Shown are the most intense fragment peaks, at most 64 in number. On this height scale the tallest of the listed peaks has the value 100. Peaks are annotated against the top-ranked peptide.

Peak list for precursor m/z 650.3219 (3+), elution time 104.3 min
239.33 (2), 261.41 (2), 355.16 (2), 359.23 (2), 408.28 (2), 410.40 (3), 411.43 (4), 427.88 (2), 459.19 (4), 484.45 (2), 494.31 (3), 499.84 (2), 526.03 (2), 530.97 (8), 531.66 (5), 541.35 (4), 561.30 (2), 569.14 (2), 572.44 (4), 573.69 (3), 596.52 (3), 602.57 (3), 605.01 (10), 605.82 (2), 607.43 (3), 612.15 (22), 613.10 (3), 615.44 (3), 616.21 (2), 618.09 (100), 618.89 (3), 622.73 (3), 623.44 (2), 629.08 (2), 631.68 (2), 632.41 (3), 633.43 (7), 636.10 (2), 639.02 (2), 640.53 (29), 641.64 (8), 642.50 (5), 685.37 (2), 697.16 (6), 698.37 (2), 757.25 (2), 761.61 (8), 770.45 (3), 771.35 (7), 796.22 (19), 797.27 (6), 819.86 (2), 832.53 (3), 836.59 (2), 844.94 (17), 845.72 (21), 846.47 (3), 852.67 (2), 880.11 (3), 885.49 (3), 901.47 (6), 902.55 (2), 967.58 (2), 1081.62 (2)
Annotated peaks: {"y3 +LAR": 359.23, "y8(2+)": 484.45, "y10(2+) +QL": 605.01, "y11(2+) +A": 640.53, "y12(2+) +L": 697.16, "y13(2+) +E": 761.61, "y14(2+) +S(ph)": 844.94, "y15(2+) +L": 901.47, "b4-H3PO4": 459.19, "b7-H3PO4": 771.35, "b13(2+) or y14-H3PO4(2+)": 796.22, "prec-H3PO4(3+)": 618.09}
Candidates, best first:
1. FLS(ph)ELAQLEENVHLAR | 0.99
Elemental formula: C83H134N23O29P
Calculated monoisotopic mass: 1947.9455 Da
Precursor mass error: -0.9 ppm
Matched intensity: 53%
Backbone bonds with an ion: 8 of 15
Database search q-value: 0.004
Protein: Myomesin 2 (Myom2, Q14BI5)
Organism: Mus musculus
Observed mass: 1947.944 Da

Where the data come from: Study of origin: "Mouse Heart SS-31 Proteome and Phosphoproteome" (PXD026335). Sample: Mus musculus. The study asks how aging changes the heart proteome and phosphoproteome in mice, and whether the mitochondria-targeted peptide elamipretide (SS-31) reverses these changes. Hearts from young mice, old mice, and old mice treated with elamipretide for 8 weeks were analysed by label-free shotgun proteomics. Sample details: material: heart; extract: phosphopeptide enrichment (Fe-IMAC); method: LTQ Orbitrap Velos, CID ion trap MS/MS. Cleaved with trypsin. The data were collected using CID fragmentation. The fragment scans are low resolution (about ±0.5 m/z).